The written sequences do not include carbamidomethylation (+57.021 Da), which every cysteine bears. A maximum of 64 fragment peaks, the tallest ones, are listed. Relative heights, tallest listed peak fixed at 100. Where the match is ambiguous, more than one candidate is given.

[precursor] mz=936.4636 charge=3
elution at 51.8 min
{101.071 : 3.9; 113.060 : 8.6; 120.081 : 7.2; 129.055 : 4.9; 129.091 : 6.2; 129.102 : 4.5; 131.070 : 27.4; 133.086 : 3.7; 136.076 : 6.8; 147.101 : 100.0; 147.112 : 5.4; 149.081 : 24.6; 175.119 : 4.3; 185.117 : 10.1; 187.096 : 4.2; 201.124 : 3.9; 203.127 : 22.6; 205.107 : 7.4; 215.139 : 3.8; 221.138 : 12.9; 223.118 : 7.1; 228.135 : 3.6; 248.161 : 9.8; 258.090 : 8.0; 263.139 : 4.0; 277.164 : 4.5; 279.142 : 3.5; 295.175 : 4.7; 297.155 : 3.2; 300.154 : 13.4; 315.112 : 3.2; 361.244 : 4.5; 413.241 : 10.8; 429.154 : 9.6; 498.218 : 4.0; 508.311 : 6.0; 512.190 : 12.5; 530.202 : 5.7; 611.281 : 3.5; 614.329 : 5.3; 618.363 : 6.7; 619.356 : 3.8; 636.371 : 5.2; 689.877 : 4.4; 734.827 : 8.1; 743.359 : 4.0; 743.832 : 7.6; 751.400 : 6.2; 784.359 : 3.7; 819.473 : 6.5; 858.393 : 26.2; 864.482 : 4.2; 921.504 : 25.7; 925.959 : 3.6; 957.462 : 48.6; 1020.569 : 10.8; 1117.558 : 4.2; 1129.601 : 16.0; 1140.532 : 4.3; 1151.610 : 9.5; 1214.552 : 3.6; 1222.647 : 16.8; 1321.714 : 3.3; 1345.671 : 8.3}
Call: RQETVEDVPCGNTVAMVGLDQFITK [very strong]
Modifications: only the fixed ones
Theoretical neutral mass: 2806.3630 Da
Precursor error: +2.1 ppm
Protein match: Elongation factor 2 (LOS1, Q9ASR1)
Taxon: Arabidopsis thaliana
Precursor neutral mass: 2806.369 Da
Labelled peaks: 147.11 y1, 248.16 y2, 361.24 y3, 508.31 y4, 636.37 y5, 751.40 y6, 864.48 y7, 921.50 y8, 1020.57 y9, 1151.61 y10, 1222.65 y11, 1321.71 y12, 925.96 y17²⁺, 614.33 b5, 858.39 b7, 957.46 b8, 1214.55 b10, 743.83 b13²⁺, 129.10 y1-H2O, 618.36 y5-H2O, 734.83 b13-H2O²⁺, 784.36 b14-H2O²⁺, 315.11 int PCG, 429.15 int PCGN, 530.20 int PCGNT, 101.07 Imm-Q, 120.08 Imm-F

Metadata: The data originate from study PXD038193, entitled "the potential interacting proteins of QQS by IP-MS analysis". This one is from Arabidopsis thaliana. Sample conditions: material: anthers; time: flower stage 12-15; genotype: QQS overexpression (35S:QQS-GFP); extract: anti-GFP immunoprecipitation. Proteins were cut into peptides with trypsin. Peptides were fragmented with HCD and the spectra were recorded on LTQ.